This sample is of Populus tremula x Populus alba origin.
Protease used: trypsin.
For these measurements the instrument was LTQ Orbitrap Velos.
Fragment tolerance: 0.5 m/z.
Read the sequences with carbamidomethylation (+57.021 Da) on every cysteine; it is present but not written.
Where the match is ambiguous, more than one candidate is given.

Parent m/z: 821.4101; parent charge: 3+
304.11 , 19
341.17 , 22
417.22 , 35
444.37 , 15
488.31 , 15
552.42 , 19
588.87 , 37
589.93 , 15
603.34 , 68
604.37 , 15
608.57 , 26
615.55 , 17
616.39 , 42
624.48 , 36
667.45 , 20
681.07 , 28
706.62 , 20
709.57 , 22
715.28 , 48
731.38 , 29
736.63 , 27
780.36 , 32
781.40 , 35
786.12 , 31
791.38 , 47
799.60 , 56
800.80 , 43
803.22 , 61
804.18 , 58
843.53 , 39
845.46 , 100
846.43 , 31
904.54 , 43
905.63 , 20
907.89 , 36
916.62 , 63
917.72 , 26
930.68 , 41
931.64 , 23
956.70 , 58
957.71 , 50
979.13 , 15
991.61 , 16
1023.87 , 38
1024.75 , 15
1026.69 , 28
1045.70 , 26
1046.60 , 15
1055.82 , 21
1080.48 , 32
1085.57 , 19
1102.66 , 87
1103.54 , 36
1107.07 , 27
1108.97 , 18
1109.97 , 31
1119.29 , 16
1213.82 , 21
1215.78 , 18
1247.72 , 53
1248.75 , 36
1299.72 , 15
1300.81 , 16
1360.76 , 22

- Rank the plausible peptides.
  VQLADTYLSNAALGEANQDAIER
Probability: 99%

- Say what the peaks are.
  m/z 304.11: y2
m/z 417.22: y3
m/z 488.31: y4
m/z 603.34: y5
m/z 731.38: y6
m/z 845.46: y7
m/z 916.62: y8
m/z 1045.70: y9
m/z 1102.66: y10
m/z 1215.78: y11
m/z 608.57: y11++
m/z 736.63: y14++
m/z 780.36: y15++
m/z 341.17: b3
m/z 791.38: b7
m/z 904.54: b8
m/z 991.61: b9
m/z 588.87: b11++
m/z 1247.72: b12
m/z 624.48: b12++
m/z 1360.76: b13
m/z 681.07: b13++
m/z 709.57: b14++
m/z 930.68: b18++
m/z 1023.87: b20++
m/z 1080.48: b21++
m/z 1085.57: y10-NH3
m/z 615.55: b12-H2O++
m/z 979.13: b19-H2O++
m/z 604.37: y5 isotope
m/z 846.43: y7 isotope
m/z 905.63: b8 isotope
m/z 917.72: y8 isotope
m/z 1046.60: y9 isotope
m/z 1103.54: y10 isotope
m/z 1248.75: b12 isotope

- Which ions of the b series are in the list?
  b3, b7, b8, b9, b11, b12, b13, b14, b18, b20 and b21.

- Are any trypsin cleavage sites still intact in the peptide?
  It has none.